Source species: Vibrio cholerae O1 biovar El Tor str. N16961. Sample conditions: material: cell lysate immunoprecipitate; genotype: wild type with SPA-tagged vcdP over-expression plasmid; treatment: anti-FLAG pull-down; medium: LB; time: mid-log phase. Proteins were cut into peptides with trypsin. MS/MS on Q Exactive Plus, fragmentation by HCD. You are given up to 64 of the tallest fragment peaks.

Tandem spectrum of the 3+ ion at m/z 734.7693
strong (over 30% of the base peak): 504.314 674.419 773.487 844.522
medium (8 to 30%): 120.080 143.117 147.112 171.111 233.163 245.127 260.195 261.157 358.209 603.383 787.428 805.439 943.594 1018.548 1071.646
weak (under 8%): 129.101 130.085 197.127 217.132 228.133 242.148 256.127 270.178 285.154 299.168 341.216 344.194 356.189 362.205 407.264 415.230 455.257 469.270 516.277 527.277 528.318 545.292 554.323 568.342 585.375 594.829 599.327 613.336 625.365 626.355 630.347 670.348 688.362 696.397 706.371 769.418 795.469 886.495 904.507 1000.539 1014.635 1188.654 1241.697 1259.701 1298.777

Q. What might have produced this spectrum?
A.
1. FLTATTAVVGGLGAVAVAVPFIK, probability 0.99

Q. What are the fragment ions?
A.
y_1+	147.112
y_2+	260.195
y_3+	407.264
y_4+	504.314
y_5+	603.383
y_6+	674.419
y_7+	773.487
y_8+	844.522
y_9+	943.594
y_10+	1014.635
y_11+	1071.646
y_14+	1298.777
b_2+	261.157
b_3+	362.205
b_7+	706.371
b_8+	805.439
b_9+	904.507
b_11+	1018.548
b_13+	1188.654
b_14+	1259.701
y_1-H2O+	129.101
y_1-NH3+	130.085
b_3-H2O+	344.194
b_4-H2O+	415.230
b_5-H2O+	516.277
b_7-H2O+	688.362
b_8-H2O+	787.428
b_9-H2O+	886.495
b_11-H2O+	1000.539
a_2+	233.163
int(AV-CO)	143.117
int(AV)	171.111
int(VP)	197.127
int(PF-CO)	217.132
int(GGL)	228.133
int(LGA)	242.148
int(PF)	245.127
int(AVV)	270.178
int(GGLG)	285.154
int(GLGA)	299.168
int(LGAV)	341.216
int(PFI)	358.209
immonium F	120.080

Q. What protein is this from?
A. Ubiquinol-cytochrome c reductase iron-sulfur subunit (VC_0573, Q9KUE8), residues 13 to 35.